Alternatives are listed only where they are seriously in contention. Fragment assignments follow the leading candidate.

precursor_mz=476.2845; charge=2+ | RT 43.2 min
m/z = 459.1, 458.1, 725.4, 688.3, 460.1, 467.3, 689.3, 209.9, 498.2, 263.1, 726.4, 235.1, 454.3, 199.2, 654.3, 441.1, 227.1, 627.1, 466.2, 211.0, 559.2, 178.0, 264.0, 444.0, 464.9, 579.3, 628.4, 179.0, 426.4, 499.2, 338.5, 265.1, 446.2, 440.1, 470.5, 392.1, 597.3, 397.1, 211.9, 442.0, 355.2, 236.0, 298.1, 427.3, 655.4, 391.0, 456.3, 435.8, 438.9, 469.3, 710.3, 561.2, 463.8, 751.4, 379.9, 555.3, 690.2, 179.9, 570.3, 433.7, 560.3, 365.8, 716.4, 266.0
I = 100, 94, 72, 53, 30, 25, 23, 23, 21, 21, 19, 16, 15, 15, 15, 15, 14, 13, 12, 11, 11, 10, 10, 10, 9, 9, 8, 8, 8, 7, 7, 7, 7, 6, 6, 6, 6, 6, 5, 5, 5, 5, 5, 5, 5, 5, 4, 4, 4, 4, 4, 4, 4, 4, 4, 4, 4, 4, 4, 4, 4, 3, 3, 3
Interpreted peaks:
498.2 → y4
654.3 → y5
725.4 → y6
227.1 → b2
298.1 → b3
454.3 → b4
199.2 → a2
467.3 → precursor-18(2+)
499.2 → y4 isotope
655.4 → y5 isotope
726.4 → y6 isotope
Assignment: IIARYSTK
ID confidence: 40%
Other contenders: LLAELQHK (prob. 10%)
The fragments do not clearly separate these candidates.
Neutral mass: 950.554 Da

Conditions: Proteolysis: trypsin. Method used for fragmentation: CID. Fragment tolerance: 0.5 m/z.